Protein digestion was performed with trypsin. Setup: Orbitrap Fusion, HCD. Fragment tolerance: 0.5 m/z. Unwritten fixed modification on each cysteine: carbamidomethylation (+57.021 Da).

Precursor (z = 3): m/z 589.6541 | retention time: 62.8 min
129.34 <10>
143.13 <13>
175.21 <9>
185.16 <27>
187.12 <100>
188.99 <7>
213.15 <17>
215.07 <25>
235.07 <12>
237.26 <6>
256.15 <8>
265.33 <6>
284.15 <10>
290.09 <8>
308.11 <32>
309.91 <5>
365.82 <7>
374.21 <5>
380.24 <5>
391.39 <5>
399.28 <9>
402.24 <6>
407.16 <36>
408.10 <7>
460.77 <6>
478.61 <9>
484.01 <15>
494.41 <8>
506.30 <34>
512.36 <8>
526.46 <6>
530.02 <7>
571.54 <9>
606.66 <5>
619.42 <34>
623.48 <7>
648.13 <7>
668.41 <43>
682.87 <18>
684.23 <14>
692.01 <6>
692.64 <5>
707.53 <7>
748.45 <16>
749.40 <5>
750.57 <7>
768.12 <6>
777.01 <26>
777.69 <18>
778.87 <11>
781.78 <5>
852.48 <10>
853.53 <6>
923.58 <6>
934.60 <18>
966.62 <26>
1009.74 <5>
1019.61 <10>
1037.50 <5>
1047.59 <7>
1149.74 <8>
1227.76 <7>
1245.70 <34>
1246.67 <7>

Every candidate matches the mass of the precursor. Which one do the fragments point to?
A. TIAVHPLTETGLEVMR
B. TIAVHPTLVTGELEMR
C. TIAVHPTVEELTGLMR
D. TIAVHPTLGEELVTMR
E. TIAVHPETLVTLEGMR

D
How many b and y ions match? 9 for A, 10 for B, 9 for C, 15 for D and 11 for E.

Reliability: 99%
Identified fragments:
175.21	y1
187.12	a2
215.07	b2
407.16	y3
408.10	y3 iso1
506.30	y4
619.42	y5 or b6
623.48	y11 2+
682.87	y12-H2O 2+
692.01	y12 2+
748.45	y6
749.40	y6 iso1
768.12	y14-H2O 2+
777.01	y14 2+
934.60	y8
1019.61	b10
1047.59	y9
1227.76	y11-H2O
1245.70	y11
1246.67	y11 iso1